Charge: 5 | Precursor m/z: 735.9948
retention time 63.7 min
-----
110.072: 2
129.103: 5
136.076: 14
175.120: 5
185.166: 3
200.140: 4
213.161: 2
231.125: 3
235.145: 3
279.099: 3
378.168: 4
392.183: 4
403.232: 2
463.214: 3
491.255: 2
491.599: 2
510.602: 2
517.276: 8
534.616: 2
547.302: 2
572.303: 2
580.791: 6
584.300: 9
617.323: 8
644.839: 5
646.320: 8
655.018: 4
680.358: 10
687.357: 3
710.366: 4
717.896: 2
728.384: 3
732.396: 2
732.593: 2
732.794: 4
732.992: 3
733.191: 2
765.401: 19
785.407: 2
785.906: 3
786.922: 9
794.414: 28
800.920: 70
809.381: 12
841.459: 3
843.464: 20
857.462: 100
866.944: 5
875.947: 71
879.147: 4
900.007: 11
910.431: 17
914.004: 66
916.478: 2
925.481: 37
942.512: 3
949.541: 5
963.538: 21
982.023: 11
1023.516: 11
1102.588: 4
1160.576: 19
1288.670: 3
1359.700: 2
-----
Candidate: YRAITSAYYRGAVGALLVYDIAKHLTYENVER
Confidence: very strong, 99%
Explained intensity: 89%; Backbone bonds with an ion: 19 of 31; Residues whose order the peaks leave open: Y1-A12, V30-E31
Matched peaks: imm. H (110.072); imm. Y (136.076); y1 (175.120); int LV-CO (185.166); int AK (200.140); int LV (213.161); int YD (279.099); int VYD (378.168); int YDI (392.183); y3 (403.232); int LVYD (491.255); b13 3+ (491.599); b14 3+ (510.602); y4 (517.276); y9 2+ (580.791); y14 3+ (584.300); y15 3+ (617.323); y10 2+ (644.839); y5 (646.320); y16 3+ (655.018); y11 2+ (680.358); b12 2+ (687.357); parent-H2O 5+ (732.396); parent-NH3 5+ (732.593); parent-NH3 5+ isotope (732.794); parent-NH3 5+ 2nd isotope (732.992); parent-NH3 5+ 3rd isotope (733.191); b14 2+ (765.401); y13-H2O 2+ (785.407); y13-NH3 2+ (785.906); y13 2+ (794.414); b15 2+ (800.920); y6 (809.381); b16 2+ (857.462); y14-H2O 2+ (866.944); y14 2+ (875.947); y7 (910.431); b17 2+ (914.004); y15-H2O 2+ (916.478); y15 2+ (925.481); b18 2+ (963.538); y16 2+ (982.023); y8 (1023.516); b20 2+ (1102.588); y9 (1160.576); y10 (1288.670); y11 (1359.700)

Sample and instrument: The analysed material came from Homo sapiens. Protease: trypsin. The method of fragmentation was HCD.